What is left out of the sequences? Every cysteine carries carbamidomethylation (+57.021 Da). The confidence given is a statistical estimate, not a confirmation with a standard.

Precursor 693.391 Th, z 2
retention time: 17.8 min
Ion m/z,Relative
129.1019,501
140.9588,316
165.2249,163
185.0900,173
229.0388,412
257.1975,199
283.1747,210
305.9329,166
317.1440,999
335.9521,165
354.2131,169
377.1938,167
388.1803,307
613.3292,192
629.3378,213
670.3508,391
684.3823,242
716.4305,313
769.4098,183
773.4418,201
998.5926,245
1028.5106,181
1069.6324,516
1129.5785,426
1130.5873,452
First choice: KKTSATVGPKAPSGG (0.99)
PTMs: none | Chemical formula: C59H104N18O20 | Bond coverage: 7 of 14 | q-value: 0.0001 | Protein: Histone H2AX (H2AX, P16104) | Species: Homo sapiens | Observed mass: 1384.767 Da
Fragment annotation:
ion	m/z
y4	317.1440
y5	388.1803
y7	613.3292
y8	670.3508
y9	769.4098
y13	1129.5785
y14++	629.3378
b2	257.1975
b7	716.4305
b8	773.4418
b10	998.5926
b11	1069.6324
parent-H2O++	684.3823
PS internal	185.0900
GPK internal	283.1747
GPKA internal	354.2131
y13 M+1	1130.5873

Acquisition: Taxon: Homo sapiens. Recorded for this sample: material: frontal cortex; clinical group: Alzheimer's disease. The proteins underwent Lys-N digestion. Instrument = Orbitrap Eclipse; fragmentation = HCD.